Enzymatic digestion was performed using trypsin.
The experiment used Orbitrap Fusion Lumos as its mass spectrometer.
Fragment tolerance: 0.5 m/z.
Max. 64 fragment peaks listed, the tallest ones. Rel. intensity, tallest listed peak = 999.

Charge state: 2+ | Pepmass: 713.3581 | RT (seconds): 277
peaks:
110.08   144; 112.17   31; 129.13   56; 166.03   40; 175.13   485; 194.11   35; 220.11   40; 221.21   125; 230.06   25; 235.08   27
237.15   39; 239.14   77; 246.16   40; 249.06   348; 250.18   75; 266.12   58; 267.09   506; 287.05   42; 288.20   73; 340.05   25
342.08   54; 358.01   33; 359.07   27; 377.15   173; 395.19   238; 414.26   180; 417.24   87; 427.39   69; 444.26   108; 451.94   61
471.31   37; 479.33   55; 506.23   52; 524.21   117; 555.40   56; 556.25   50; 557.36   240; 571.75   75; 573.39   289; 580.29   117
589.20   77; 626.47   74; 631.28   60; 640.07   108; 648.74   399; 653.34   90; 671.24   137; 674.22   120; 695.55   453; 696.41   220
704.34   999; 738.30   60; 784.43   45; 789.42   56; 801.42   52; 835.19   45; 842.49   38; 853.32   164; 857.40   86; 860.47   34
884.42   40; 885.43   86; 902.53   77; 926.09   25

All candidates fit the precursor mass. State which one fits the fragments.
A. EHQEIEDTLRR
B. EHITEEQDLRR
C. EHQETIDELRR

The answer is EHQETIDELRR, option C. Matches among the b and y ions: 11 for A, 7 for B and 15 for C.

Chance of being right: 0.99
Fragment ions: H immonium 110.08 | y1 175.13 | a2 239.14 | b2-H2O 249.06 | b2 267.09 | b3-H2O 377.15 | b3 395.19 | y3 444.26 | b4-H2O 506.23 | b4 524.21 | y4-H2O 555.40 | y4 573.39 | y9^2 580.29 | y10-H2O^2 640.07 | y10^2 648.74 | p-H2O^2 704.34 | b6 738.30 | y6-NH3 784.43 | y6 801.42 | b7 853.32 | y7-H2O 884.42 | y7-NH3 885.43 | y7 902.53